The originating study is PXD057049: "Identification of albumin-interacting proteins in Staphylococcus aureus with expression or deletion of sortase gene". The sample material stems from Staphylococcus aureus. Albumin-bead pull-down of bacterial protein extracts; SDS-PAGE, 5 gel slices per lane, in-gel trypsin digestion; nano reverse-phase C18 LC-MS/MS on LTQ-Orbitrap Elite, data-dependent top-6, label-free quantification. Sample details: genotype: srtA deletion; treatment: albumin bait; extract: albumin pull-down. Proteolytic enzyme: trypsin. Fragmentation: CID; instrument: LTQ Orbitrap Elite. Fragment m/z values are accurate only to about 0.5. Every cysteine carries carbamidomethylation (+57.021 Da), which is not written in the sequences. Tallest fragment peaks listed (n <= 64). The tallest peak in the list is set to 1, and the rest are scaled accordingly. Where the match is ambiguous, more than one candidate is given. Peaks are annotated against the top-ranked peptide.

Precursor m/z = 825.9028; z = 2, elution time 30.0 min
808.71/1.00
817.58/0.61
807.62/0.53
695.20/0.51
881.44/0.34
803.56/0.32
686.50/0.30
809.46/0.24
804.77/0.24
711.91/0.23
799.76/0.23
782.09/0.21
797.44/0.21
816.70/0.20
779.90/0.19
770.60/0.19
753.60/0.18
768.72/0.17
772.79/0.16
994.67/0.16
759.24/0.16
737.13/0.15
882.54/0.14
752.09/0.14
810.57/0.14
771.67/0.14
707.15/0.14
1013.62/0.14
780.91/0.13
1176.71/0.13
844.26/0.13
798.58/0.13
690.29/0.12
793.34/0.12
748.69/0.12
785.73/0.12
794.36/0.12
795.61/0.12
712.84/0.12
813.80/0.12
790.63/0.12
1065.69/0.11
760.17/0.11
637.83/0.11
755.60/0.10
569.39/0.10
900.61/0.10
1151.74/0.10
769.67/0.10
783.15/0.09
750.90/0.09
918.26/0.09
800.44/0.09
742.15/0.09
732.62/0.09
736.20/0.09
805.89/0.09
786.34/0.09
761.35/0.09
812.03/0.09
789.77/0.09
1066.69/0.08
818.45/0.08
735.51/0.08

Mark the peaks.
mz,ion
881.44,y7
994.67,y8
1065.69,y9
770.60,b7
1013.62,b9
695.20,b12++
569.39,b5-NH3
753.60,y6 or b7-NH3
882.54,y7 isotope
1066.69,y9 isotope

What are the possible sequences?
NTNKQAIKDFLDED (prob. 99%)

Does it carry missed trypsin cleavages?
2, located after K4 and K8.